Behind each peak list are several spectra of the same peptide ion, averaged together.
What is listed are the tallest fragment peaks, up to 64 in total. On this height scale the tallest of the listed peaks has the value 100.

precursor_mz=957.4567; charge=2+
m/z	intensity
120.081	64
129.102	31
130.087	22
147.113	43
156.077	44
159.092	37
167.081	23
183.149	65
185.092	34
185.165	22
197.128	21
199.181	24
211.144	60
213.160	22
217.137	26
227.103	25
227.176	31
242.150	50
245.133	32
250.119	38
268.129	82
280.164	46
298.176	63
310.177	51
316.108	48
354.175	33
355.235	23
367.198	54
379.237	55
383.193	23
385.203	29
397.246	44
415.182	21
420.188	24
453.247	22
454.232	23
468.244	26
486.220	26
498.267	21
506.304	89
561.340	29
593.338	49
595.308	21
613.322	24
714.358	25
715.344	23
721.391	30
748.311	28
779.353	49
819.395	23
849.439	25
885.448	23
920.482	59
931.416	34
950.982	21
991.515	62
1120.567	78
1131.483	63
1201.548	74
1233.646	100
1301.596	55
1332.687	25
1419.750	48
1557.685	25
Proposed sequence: LDPSTVTPQQVFDAVC(cam)H, probability 90%
Elemental formula: C83H128N22O28S; Cleavages seen: 6 of 16; Residues the ladder does not order: L1-V6, T7-V11, F12-D13
Peak assignments: Imm-F 120.08, y_1+ 156.08, a_3+ 298.18, y_2+ 316.11, y_3+ 415.18, y_4+ 486.22, b_6-H2O+ 595.31, b_6+ 613.32, y_6+ 748.31, y_11+ 1301.60

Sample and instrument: Biological source: Escherichia coli. Fragmentation method: HCD.